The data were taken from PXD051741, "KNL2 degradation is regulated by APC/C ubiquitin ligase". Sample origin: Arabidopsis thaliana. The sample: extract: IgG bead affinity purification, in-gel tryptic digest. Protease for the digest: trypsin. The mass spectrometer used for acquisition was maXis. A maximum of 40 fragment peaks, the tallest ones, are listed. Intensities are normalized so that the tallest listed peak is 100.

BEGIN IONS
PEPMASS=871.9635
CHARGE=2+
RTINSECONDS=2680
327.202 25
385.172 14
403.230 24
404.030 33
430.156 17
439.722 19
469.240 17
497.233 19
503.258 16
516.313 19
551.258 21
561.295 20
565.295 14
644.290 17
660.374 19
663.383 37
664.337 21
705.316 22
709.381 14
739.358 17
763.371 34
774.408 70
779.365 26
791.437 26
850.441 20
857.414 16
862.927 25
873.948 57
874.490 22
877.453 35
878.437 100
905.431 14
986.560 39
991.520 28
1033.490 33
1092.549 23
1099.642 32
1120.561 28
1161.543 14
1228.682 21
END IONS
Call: TIDGQELLVNVNQATK (confidence 0.90)
Modified residues: none
Elemental formula: C74H127N21O27
Monoisotopic mass: 1741.9210 Da
Precursor error: -4.9 ppm
Share of listed intensity explained: 28%
Backbone bonds with an ion: 6 of 15
Neutral mass: 1741.912 Da
Stretches of unproven order: T1-Q5, L8-V9, N12-K16
What each peak is: 327.20 (int(LVN)), 430.16 (int(DGQE)), 497.23 (b5-H2O), 561.30 (y5), 644.29 (b6), 660.37 (y6), 739.36 (b7-H2O), 774.41 (y7), 986.56 (y9), 1099.64 (y10), 1228.68 (y11)